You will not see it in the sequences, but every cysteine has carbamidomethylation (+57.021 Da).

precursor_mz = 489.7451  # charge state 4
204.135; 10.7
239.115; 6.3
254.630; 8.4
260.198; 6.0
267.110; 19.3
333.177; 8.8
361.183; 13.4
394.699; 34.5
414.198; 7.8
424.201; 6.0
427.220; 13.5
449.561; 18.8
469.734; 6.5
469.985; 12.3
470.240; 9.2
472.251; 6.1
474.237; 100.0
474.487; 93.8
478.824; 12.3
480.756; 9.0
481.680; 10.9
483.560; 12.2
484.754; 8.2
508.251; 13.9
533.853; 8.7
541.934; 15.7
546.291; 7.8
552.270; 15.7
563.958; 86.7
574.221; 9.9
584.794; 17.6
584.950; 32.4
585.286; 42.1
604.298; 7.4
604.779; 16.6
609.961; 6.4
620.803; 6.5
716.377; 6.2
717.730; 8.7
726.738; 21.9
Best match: T[Formyl]HPGPVVHLSDSPRDEGK
Reliability: 35%
Runners-up: [Formyl]-THPGPVVHLSDSPRDEGK (5%)
Positional isomers that this scan does not fully resolve.
Precursor neutral mass: 1954.951 Da
Peaks accounted for, taking the likeliest candidate:
mz,ion
204.135,y2
239.115,a2
267.110,b2
333.177,y3
394.699,y7++
414.198,y11+++
427.220,b8++
541.934,b15+++
552.270,y10++
563.958,y16+++
584.794,b11++
584.950,b16+++
585.286,b16+++ isotope
604.298,y5
620.803,y11++
716.377,b7

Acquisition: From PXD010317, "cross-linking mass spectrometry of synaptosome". The sample comes from Mus musculus. Synaptosomes/microsomes isolated by sucrose-gradient centrifugation, cross-linked with 1 mM DSSO, reduced, alkylated, Lys-C/trypsin digested, SCX fractionated; C18 reversed-phase LC on Orbitrap with CID-MS2-MS3-ETD-MS2 acquisition. Conditions of this sample: run type: fraction series; strain: C57BL/6; material: cerebellum; extract: synaptosome fraction; treatment: DSSO cross-linking; fraction: SCX fraction 17. Digestion enzyme: trypsin. Fragmentation was carried out by CID, with LTQ Orbitrap Elite as the instrument.